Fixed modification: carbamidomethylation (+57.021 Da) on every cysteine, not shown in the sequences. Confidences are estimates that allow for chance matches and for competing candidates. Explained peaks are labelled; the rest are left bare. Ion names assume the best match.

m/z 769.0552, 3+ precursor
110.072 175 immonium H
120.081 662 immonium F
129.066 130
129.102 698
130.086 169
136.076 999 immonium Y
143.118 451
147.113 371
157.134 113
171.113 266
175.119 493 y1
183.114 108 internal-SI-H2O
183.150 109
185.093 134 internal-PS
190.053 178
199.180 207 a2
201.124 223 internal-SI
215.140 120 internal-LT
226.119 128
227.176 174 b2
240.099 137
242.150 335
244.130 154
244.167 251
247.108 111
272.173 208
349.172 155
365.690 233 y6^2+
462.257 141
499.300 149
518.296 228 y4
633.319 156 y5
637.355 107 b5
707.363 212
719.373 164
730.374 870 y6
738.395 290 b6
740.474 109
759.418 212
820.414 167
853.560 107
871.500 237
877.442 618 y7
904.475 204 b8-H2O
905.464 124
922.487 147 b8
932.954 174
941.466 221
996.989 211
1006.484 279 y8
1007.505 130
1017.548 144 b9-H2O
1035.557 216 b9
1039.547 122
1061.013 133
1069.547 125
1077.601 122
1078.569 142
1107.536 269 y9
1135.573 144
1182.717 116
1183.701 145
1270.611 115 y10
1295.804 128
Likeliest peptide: LLCHLTPSIYTEFPDETLR
Match probability: 99%
Chemical formula: C104H161N25O32S
Protein: Integrator complex subunit 3 (INTS3, Q68E01)
Organism: Homo sapiens
Observed mass: 2304.144 Da
Residues the ladder does not order: C3-L5, P7-S8, E16-L18

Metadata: This sample is of Homo sapiens origin. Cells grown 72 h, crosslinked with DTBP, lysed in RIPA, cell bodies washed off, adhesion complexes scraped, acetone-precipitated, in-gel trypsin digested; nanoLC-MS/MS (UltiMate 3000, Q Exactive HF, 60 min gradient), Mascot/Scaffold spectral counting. Conditions of this sample: material: integrin adhesion complexes from keratinocytes; time: 72 h culture; extract: DTBP-crosslinked integrin adhesion complex isolation, in-gel trypsin digestion. Digest: trypsin. The data come from Q Exactive HF.